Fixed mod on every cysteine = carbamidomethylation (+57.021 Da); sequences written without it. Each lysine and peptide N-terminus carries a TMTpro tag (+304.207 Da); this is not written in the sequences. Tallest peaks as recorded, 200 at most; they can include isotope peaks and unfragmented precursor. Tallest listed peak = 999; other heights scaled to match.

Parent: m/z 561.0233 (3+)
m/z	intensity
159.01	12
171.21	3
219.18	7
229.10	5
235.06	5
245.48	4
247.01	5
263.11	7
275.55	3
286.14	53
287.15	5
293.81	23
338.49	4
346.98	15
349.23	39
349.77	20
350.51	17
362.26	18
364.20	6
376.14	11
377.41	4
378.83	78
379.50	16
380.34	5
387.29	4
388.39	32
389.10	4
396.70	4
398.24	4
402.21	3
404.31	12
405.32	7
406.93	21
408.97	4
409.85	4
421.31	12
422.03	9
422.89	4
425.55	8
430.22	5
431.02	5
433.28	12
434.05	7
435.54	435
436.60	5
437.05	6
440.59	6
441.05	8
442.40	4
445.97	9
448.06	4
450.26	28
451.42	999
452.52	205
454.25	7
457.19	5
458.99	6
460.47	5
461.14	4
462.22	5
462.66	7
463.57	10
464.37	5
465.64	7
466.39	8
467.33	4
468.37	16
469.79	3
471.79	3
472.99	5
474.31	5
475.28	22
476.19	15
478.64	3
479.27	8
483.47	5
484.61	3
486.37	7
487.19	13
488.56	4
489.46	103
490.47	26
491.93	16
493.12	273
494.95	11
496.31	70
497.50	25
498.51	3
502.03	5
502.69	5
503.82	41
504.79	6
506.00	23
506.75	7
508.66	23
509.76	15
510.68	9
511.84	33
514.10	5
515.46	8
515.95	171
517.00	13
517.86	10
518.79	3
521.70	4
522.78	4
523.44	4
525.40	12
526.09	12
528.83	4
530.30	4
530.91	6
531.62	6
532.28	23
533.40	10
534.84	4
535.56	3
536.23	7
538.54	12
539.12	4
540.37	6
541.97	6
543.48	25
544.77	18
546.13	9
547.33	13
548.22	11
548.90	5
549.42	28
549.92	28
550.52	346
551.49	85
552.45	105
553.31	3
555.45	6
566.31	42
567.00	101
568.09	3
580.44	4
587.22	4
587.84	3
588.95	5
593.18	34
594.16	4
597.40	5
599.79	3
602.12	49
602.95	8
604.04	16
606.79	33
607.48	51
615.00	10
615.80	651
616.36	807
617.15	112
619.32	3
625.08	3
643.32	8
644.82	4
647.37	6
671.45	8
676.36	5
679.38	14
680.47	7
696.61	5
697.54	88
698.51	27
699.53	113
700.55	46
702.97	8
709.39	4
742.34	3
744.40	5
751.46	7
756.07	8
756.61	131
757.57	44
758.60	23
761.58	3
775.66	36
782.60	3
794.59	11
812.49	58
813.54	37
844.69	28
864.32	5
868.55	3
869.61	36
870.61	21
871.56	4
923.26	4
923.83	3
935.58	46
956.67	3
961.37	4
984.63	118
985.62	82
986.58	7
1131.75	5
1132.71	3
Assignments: y_1 +K (451.42) | y_2 +V (550.52) | y_3 +F (697.54) | y_4 +D (812.49) | y_4^2 (406.93) | b_2 +AL (489.46) | b_4 +PI (699.53) | b_5 +G (756.61) | b_5^2 (378.83) | b_6 +I (869.61) | b_6^2 (435.54) | b_7 +D (984.63) | b_7^2 (493.12) | b_9^2 +FV (616.36) | y_1 iso1 (452.52) | b_2 iso1 (490.47) | y_2 iso1 (551.49) | y_3 iso1 (698.51) | b_4 iso1 (700.55) | b_5 iso1 (757.57) | y_4 iso1 (813.54) | b_6 iso1 (870.61) | b_7 iso1 (985.62)
Proposed sequence: ALPIGIDFVK
Certainty: 0.99
Could also be: none found
PTMs: only the fixed ones
Chemical formula: C68[13C]14H135N13[15N]4O19
Matched intensity: 58%
Taxon: Mus musculus

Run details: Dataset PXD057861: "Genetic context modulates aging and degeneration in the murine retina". The sample was sourced from Mus musculus. The sample: material: retina; mixed conditions: nine mouse strains at 4, 12 and 18 months, both sexes, plus pooled carrier channel. Proteins were subjected to digestion with trypsin. Mass spectrometer: Orbitrap Eclipse. Fragmentation method: CID. Low-resolution MS/MS; allow 0.5 m/z on fragment masses.